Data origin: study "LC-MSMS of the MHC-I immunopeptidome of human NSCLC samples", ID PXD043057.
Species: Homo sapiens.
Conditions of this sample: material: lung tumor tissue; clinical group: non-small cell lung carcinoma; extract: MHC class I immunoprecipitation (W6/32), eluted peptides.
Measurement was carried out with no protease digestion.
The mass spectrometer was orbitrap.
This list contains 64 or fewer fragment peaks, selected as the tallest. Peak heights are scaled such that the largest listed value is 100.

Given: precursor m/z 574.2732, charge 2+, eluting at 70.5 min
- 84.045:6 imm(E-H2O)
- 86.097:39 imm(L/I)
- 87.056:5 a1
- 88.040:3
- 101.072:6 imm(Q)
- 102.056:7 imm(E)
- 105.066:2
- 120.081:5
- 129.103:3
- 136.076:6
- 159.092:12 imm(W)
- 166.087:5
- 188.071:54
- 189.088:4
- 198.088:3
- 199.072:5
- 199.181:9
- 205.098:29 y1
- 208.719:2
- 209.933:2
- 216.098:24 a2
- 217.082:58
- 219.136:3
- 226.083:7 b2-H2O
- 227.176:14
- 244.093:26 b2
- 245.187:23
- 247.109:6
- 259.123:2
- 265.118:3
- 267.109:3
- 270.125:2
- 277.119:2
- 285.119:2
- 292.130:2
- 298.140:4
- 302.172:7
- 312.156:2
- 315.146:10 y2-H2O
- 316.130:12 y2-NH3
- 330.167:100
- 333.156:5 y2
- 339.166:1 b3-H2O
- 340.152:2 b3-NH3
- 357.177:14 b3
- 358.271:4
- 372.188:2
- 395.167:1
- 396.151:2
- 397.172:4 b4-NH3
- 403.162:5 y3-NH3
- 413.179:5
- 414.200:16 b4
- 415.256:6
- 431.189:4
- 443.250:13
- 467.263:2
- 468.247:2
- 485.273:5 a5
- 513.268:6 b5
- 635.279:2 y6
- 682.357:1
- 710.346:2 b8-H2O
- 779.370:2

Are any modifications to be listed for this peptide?
No reportable modification.

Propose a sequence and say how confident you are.
NELGVGGTSQW, probability 0.99

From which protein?
Protein transport protein Sec23B (SEC23B, Q15437), residues 438 to 448.